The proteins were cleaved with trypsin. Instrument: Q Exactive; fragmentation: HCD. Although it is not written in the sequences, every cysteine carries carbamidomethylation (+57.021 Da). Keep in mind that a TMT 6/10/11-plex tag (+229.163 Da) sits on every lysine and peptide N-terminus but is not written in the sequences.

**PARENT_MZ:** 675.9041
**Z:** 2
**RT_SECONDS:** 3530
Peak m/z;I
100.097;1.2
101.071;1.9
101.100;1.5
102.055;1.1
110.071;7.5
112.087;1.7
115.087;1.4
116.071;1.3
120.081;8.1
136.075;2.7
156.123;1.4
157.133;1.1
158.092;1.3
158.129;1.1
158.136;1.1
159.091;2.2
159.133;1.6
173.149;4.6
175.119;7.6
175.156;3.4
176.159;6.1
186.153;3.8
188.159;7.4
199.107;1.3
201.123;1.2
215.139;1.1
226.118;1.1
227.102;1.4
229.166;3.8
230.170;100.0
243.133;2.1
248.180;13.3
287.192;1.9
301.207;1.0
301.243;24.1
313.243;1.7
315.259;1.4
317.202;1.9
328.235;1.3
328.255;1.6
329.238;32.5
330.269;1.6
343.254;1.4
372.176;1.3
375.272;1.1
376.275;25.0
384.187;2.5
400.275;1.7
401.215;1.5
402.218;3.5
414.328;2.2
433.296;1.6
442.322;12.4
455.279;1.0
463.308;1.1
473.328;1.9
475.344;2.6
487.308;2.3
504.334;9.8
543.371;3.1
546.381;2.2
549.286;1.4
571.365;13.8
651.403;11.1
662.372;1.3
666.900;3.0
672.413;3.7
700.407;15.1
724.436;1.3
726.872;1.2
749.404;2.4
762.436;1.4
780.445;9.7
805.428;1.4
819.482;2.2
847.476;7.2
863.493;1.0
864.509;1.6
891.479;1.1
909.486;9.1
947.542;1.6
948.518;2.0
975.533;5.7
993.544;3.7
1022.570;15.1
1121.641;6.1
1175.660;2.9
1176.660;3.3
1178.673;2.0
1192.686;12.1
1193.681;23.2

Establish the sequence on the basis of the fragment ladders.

The precursor at m/z 675.9041 with charge 2+ has a neutral mass of 1349.794 Da.

The y-ion series, read from the C-terminus, with a start of 19.018 (water plus a proton):
y1 376.275: +357.257 = K(+229.16)
y2 504.334: +128.059 = Q
y3 651.403: +147.069 = F
y4 780.445: +129.042 = E
y5 909.486: +129.041 = E
y6 1022.570: +113.084 = L/I
Spacing between the final y ion and MH+: 328.23 = V with the terminal +229.16

b ladder from the N-terminus, baseline proton = 1.007:
b1 329.238: +328.231 = V with the terminal +229.16
b2 442.322: +113.084 = L/I
b3 571.365: +129.043 = E
b4 700.407: +129.042 = E
b5 847.476: +147.069 = F
b6 975.533: +128.057 = Q
From the last b ion to the whole peptide (MH+ - H2O): 357.26 = K(+229.16)

Assigned peptide VLEEFQK, theoretical mass 1349.796 Da. Telling L from I takes more than these masses.

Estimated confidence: near certain
Assignments:
376.275 → y1
504.334 → y2
651.403 → y3
780.445 → y4
909.486 → y5
1022.570 → y6
329.238 → b1
442.322 → b2
571.365 → b3
700.407 → b4
847.476 → b5
975.533 → b6
487.308 → y2-NH3
762.436 → y4-H2O
891.479 → y5-H2O
301.243 → a1
414.328 → a2
543.371 → a3
672.413 → a4
819.482 → a5
947.542 → a6
666.900 → prec-H2O 2+
215.139 → internal LE-CO
243.133 → internal LE
372.176 → internal LEE
101.071 → imm. Q
102.055 → imm. E
120.081 → imm. F
230.170 → intact tag